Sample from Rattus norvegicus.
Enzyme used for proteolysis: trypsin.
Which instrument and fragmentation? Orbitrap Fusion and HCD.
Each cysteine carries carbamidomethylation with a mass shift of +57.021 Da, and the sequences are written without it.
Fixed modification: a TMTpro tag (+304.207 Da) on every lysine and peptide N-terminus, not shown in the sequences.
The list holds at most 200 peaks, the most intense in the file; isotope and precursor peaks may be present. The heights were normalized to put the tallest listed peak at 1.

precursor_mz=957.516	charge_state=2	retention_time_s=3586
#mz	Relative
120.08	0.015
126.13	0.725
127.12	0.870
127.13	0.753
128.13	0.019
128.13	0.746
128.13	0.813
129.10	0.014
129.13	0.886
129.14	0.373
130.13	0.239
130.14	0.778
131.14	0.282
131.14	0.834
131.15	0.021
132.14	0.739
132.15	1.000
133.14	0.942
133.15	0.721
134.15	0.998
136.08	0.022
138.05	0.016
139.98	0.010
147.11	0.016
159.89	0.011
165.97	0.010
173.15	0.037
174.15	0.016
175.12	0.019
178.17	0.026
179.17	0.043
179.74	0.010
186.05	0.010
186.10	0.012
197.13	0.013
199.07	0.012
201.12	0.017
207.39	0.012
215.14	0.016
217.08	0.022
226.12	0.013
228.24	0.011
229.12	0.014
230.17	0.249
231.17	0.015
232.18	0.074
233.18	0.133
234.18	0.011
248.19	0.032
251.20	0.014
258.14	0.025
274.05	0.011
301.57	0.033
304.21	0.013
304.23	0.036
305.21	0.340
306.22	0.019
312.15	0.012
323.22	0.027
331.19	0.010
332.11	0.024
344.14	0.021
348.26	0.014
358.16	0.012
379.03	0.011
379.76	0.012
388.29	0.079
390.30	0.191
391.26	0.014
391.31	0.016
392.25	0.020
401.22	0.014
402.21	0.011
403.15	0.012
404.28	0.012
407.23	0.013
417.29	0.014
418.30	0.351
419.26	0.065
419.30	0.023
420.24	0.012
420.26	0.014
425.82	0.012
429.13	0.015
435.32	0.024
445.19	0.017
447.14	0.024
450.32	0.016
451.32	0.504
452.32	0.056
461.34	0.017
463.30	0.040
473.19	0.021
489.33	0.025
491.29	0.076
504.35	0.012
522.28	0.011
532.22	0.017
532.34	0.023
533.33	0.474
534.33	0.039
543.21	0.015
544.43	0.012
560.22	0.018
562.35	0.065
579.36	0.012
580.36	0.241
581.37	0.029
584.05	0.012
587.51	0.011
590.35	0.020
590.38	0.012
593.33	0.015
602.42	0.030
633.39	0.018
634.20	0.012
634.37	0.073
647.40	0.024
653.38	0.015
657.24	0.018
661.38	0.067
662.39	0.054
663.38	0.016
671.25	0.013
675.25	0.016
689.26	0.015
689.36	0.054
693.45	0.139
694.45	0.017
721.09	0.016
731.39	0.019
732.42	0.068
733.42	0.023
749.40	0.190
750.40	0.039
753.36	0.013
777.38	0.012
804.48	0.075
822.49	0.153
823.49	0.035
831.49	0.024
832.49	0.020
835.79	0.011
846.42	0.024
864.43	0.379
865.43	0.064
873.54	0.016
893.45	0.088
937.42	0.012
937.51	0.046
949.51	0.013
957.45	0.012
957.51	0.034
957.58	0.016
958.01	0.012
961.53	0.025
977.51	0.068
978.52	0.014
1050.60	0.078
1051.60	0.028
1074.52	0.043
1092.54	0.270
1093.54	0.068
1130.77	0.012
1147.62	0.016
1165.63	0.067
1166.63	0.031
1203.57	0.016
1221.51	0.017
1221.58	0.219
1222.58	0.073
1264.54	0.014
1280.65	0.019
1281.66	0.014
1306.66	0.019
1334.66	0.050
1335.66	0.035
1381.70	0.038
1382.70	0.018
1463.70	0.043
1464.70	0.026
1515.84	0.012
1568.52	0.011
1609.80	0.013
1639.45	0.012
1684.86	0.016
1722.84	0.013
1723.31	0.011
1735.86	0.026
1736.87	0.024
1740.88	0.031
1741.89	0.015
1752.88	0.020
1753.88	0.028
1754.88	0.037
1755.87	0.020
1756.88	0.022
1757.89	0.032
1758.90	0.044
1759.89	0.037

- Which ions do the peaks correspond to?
  reporter ion 126.13
reporter ion 127.12
reporter ion 127.13
reporter ion 128.13
reporter ion 128.13
reporter ion 128.13
reporter ion 129.13
reporter ion 129.14
reporter ion 130.13
reporter ion 130.14
reporter ion 131.14
reporter ion 131.14
reporter ion 131.15
reporter ion 132.14
reporter ion 132.15
reporter ion 133.14
reporter ion 133.15
reporter ion 134.15
internal DT-H2O 199.07
internal DL-CO 201.12
internal DT 217.08
internal DL 229.12
cleaved tag 305.21
cleaved tag M+1 306.22
internal DTD 332.11
internal DDL 344.14
internal LDE 358.16
a1 390.30
a1 M+1 391.31
b1 418.30
b1 M+1 419.30
internal TDDL 445.19
internal DTDD 447.14
y1 451.32
y1 M+1 452.32
internal DLDE 473.19
b2 533.33
b2 M+1 534.33
y2-H2O 562.35
y2 580.36
y2 M+1 581.37
b3 634.37
y3 693.45
y3 M+1 694.45
b4-H2O 731.39
b4 749.40
b4 M+1 750.40
y4-H2O 804.48
y4 822.49
y4 M+1 823.49
b5-H2O 846.42
b5 864.43
b5 M+1 865.43
y5 937.51
a6 949.51
parent++ 957.51
parent++ M+1 958.01
b6 977.51
b6 M+1 978.52
y6 1050.60
y6 M+1 1051.60
b7-H2O 1074.52
b7 1092.54
b7 M+1 1093.54
y7-H2O 1147.62
y7 1165.63
y7 M+1 1166.63
b8-H2O 1203.57
b8 1221.58
b8 M+1 1222.58
y8 1280.65
y8 M+1 1281.66
a9 1306.66
b9 1334.66
b9 M+1 1335.66
y9 1381.70
y9 M+1 1382.70
b10 1463.70
b10 M+1 1464.70

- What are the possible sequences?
  LDTDDLDEIEK, 0.99

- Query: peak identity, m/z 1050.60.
  The peak at m/z 1050.60 comes from y6, that is, the last 6 residues (LDEIEK), charge 1+.

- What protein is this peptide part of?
  RNA helicase (Ddx19b, A0A8I6GAE6), residues 479 to 489; the same sequence is also encoded elsewhere (other genes: 3).